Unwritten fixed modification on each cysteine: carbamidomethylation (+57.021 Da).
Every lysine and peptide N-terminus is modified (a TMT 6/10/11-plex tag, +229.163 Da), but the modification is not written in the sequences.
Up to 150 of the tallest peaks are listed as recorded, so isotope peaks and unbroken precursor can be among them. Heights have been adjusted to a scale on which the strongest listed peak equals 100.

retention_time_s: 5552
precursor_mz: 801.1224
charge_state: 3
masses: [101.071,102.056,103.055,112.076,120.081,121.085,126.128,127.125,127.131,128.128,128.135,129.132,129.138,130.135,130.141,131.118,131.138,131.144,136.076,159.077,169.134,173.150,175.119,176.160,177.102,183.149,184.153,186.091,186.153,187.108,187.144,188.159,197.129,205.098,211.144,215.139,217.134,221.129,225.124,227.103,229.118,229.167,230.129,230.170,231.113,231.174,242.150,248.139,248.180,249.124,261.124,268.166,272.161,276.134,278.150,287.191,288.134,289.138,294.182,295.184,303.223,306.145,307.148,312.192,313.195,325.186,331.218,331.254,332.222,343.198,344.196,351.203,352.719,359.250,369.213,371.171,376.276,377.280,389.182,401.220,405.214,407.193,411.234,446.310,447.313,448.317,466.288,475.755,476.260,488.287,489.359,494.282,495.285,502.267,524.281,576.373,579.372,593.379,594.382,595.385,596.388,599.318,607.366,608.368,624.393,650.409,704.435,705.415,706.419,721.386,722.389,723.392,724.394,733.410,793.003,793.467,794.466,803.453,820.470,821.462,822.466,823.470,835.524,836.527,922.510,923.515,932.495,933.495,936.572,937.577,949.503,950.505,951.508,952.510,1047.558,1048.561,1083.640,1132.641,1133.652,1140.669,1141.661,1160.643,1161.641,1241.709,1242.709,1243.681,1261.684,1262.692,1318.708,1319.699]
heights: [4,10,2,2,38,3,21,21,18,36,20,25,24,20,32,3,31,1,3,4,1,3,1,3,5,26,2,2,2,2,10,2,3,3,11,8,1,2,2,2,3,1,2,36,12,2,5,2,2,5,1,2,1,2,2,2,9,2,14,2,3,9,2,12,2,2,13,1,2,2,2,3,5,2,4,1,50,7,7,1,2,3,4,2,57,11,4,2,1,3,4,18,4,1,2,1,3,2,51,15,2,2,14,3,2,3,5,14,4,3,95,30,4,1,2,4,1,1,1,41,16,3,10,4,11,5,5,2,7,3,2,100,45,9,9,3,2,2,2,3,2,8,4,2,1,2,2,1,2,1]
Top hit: TYLDVEPITGFTLQFAK
Probability correct: 0.99
Mods: only the fixed ones
Molecular formula: C108[13C]8H179N21[15N]2O31
Calculated monoisotopic mass: 2400.3346 Da
Backbone bonds with an ion: 15 of 16
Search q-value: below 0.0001
From protein: Platelet glycoprotein 4 (Cd36, Q08857)
Location: 369-385
Peak assignments: immonium Q at 101.071, immonium E at 102.056, immonium F at 120.081, immonium F iso1 at 121.085, tag reporter at 126.128, tag reporter at 127.125, tag reporter at 127.131, tag reporter at 128.128, tag reporter at 128.135, tag reporter at 129.132, tag reporter at 129.138, tag reporter at 130.135, tag reporter at 130.141, tag reporter at 131.138, tag reporter at 131.144, immonium Y at 136.076, internal TG at 159.077, internal GF-CO at 177.102, internal PI-CO at 183.149, internal PI-CO iso1 at 184.153, internal IT-CO at 187.144, internal IT-H2O at 197.129, internal GF at 205.098, internal PI at 211.144, internal IT at 215.139, internal FT-CO at 221.129, internal EP at 227.103, internal LD at 229.118, intact tag at 230.170, internal FT-H2O at 231.113, intact tag iso1 at 231.174, internal LQ at 242.150, internal QF-CO at 248.139, internal FT at 249.124, internal ITG at 272.161, internal QF at 276.134, internal TGF-H2O at 288.134, internal TGF-H2O iso1 at 289.138, internal PIT-H2O at 294.182, internal PIT-H2O iso1 at 295.184, a1 at 303.223, internal TGF at 306.145, internal TGF iso1 at 307.148, internal PIT at 312.192, internal PIT iso1 at 313.195, internal TLQ-H2O at 325.186, b1 at 331.218, b1 iso1 at 332.222, internal TLQ at 343.198, y1-NH3 at 359.250, internal PITG at 369.213, y1 at 376.276, y1 iso1 at 377.280, internal TGFT at 407.193, y2 at 447.313, y2 iso1 at 448.317, a2 at 466.288, b2 at 494.282, b2 iso1 at 495.285, y3-H2O at 576.373, a3 at 579.372, y3 at 594.382, y3 iso1 at 595.385, y3 iso2 at 596.388, b3 at 607.366, b3 iso1 at 608.368, y4-H2O at 704.435, y4-NH3 at 705.415, y4-NH3 iso1 at 706.419, b4 at 722.389, b4 iso1 at 723.392, b4 iso2 at 724.394, a5 at 793.467, a5 iso1 at 794.466, b5-H2O at 803.453, b5 at 821.462, b5 iso1 at 822.466, b5 iso2 at 823.470, y5 at 835.524, y5 iso1 at 836.527, a6 at 922.510, a6 iso1 at 923.515, b6-H2O at 932.495, b6-H2O iso1 at 933.495, y6 at 936.572, y6 iso1 at 937.577, b6 at 950.505, b6 iso1 at 951.508, b6 iso2 at 952.510, b7 at 1047.558, b7 iso1 at 1048.561, y7 at 1083.640, a8 at 1132.641, a8 iso1 at 1133.652, y8 at 1140.669, b8 at 1160.643, b8 iso1 at 1161.641, y9 at 1241.709, y9 iso1 at 1242.709, b9-H2O at 1243.681, b9 at 1261.684, b9 iso1 at 1262.692, b10 at 1318.708

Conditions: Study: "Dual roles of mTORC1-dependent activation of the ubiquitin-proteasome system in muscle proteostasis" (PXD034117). The sample was obtained from Mus musculus. Proteolysis was carried out with trypsin. Mass spectrometer used: Q Exactive HF.